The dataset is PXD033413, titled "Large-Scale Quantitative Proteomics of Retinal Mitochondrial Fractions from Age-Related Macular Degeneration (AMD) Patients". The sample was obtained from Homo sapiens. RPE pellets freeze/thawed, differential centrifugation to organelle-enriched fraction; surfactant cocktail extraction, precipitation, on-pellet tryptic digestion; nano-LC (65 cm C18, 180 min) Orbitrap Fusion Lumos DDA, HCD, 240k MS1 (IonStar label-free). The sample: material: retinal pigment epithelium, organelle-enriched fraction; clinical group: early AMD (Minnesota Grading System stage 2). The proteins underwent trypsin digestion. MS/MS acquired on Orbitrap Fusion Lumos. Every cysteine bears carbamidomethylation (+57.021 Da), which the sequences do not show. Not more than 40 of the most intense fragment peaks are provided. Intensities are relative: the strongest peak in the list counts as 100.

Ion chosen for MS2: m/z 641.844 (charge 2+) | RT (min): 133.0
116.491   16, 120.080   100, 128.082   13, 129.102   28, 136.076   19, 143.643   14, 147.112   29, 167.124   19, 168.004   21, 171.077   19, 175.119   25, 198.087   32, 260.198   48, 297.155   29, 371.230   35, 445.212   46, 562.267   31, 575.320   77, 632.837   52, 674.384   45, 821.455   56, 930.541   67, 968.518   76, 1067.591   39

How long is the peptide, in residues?
Number of residues: 10.

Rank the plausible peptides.
QSVFFVWELK
Posterior probability: 99%

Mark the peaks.
120.080  F immonium
575.320  y4
968.518  y7
821.455  y6
632.837  parent-H2O²⁺
260.198  y2
445.212  b4-NH3
674.384  y5
1067.591  y8
371.230  y3-H2O
198.087  b2-H2O
562.267  int. FVWE
147.112  y1
297.155  b3-H2O
129.102  y1-H2O